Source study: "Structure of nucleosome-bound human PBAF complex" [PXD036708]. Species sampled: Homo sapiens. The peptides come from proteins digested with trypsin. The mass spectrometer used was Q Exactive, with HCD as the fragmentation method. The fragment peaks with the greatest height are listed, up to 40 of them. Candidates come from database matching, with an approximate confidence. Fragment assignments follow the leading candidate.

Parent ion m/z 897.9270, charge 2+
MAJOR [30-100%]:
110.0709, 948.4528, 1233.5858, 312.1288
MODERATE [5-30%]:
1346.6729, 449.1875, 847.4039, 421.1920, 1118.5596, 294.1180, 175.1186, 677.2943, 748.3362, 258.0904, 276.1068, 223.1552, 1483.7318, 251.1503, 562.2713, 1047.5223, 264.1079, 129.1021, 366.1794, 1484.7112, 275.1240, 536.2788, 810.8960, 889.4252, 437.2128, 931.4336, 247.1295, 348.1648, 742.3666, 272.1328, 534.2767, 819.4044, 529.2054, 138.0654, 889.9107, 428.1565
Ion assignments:
- H immonium, 110.0709
- y1, 175.1186
- HL-CO internal, 223.1552
- HH-CO internal, 247.1295
- HL internal, 251.1503
- PC(cam) internal, 258.0904
- y2-NH3, 272.1328
- HH internal, 275.1240
- b3-H2O, 294.1180
- b3, 312.1288
- a4, 421.1920
- HLDA internal, 437.2128
- b4, 449.1875
- a5, 534.2767
- b5, 562.2713
- b6, 677.2943
- y13^2, 742.3666
- b7, 748.3362
- y14^2, 810.8960
- a8, 819.4044
- b8, 847.4039
- y8-NH3, 931.4336
- y8, 948.4528
- y9, 1047.5223
- y10, 1118.5596
- y11, 1233.5858
- y12, 1346.6729
- y13, 1483.7318
Match: SSHHLDAVPC(cam)STTINR (firm, 99%)
Chemical formula: C73H119N25O26S
Mass error: -4.7 ppm
Share of listed intensity explained: 86%
Backbone bonds with an ion: 8 of 15
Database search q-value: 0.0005
Precursor neutral mass: 1793.839 Da
Residues whose order the peaks leave open: P9-N15